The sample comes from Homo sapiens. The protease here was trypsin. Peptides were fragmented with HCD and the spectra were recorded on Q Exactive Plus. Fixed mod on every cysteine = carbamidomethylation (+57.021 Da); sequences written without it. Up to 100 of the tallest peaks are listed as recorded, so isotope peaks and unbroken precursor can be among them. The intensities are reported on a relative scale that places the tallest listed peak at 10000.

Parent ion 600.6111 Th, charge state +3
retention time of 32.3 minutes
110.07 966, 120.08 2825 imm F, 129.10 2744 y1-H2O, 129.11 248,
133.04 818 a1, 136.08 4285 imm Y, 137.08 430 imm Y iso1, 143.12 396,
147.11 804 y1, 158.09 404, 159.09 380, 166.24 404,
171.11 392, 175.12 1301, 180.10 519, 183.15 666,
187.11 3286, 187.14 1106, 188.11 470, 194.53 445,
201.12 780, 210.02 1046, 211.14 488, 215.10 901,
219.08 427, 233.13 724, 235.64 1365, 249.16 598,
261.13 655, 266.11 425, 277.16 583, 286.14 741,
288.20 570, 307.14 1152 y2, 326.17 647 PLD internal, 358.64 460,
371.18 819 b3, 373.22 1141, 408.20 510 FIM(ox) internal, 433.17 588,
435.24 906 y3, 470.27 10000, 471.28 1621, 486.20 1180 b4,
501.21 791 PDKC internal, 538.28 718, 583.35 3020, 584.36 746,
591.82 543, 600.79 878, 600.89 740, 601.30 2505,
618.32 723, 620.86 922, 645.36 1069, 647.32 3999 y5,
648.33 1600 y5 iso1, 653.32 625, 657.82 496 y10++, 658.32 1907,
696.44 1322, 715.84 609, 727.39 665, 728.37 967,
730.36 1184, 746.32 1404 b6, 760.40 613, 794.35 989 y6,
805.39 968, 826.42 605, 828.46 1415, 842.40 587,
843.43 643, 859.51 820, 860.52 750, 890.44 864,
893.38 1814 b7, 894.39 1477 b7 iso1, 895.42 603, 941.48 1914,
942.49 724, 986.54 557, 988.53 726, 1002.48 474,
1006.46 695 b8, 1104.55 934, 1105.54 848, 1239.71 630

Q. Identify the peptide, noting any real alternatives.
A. CPLDPYFIM(ox)PDKCK (very high, 99%)